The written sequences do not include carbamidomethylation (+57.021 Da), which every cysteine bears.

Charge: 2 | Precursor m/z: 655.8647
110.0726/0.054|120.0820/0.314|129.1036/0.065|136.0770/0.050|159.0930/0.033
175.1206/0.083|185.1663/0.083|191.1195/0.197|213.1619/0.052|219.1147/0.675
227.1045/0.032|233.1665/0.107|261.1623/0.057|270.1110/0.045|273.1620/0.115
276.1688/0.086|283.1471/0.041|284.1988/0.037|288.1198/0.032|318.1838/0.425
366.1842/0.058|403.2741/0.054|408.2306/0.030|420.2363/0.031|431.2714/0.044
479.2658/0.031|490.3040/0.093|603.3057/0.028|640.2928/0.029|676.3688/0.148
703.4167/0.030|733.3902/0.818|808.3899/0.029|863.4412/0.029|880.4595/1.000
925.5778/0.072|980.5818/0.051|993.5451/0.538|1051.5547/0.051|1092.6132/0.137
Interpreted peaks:
m/z 120.0820: immonium F
m/z 175.1206: y(1)
m/z 185.1663: int(VL-CO)
m/z 191.1195: a(2)
m/z 213.1619: int(VL)
m/z 219.1147: b(2)
m/z 233.1665: int(LF-CO)
m/z 261.1623: int(LF)
m/z 270.1110: int(GET-H2O)
m/z 276.1688: y(2)
m/z 284.1988: int(AVL)
m/z 288.1198: int(GET)
m/z 318.1838: b(3)
m/z 403.2741: a(4)
m/z 431.2714: b(4)
m/z 490.3040: y(4)
m/z 676.3688: y(6)
m/z 733.3902: y(7)
m/z 863.4412: y(8)-NH3
m/z 880.4595: y(8)
m/z 993.5451: y(9)
m/z 1092.6132: y(10)
Putative peptide: FAVLFGGETLTR
Estimated probability: 0.99
PTMs: none; Calculated monoisotopic mass: 1309.7030 Da; Intensity explained: 86%; Backbone bonds with an ion: 8 of 11; Order not fixed by the main ion series: F1-A2, G7-E8, T9-L10

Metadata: Sample: Homo sapiens. The peptide ions were fragmented by HCD.